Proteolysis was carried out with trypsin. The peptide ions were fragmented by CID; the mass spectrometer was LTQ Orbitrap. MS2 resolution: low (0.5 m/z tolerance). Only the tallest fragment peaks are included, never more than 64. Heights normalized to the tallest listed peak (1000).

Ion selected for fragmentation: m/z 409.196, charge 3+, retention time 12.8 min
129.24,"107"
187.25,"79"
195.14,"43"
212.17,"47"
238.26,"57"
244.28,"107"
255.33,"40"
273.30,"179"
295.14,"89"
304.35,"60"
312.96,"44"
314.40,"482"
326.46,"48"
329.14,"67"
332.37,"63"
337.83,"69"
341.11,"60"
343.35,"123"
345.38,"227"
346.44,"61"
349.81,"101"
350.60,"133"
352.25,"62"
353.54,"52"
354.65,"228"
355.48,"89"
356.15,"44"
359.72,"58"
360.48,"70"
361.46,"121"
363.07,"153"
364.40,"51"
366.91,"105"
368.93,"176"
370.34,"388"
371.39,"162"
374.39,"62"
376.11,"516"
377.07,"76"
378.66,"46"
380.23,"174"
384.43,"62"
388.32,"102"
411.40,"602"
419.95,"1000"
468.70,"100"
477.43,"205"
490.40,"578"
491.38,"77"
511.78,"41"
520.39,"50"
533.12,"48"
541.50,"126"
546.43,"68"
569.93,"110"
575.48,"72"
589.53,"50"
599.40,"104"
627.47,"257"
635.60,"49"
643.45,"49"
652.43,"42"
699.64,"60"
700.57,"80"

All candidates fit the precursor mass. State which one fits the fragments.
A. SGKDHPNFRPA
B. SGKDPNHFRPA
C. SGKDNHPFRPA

Candidate B.

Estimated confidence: very strong
Identified fragments: y2 (187.25); y3 (343.35); y4 (490.40); y5 (627.47); y5++ (314.40); y7++ (419.95); y8++ (477.43); y9++ (541.50); y9+++ (361.46); y10++ (569.93); b3 (273.30); b4 (388.32); b6 (599.40); b7++ (368.93); b9++ (520.39); b4-H2O (370.34); y4 isotope (491.38)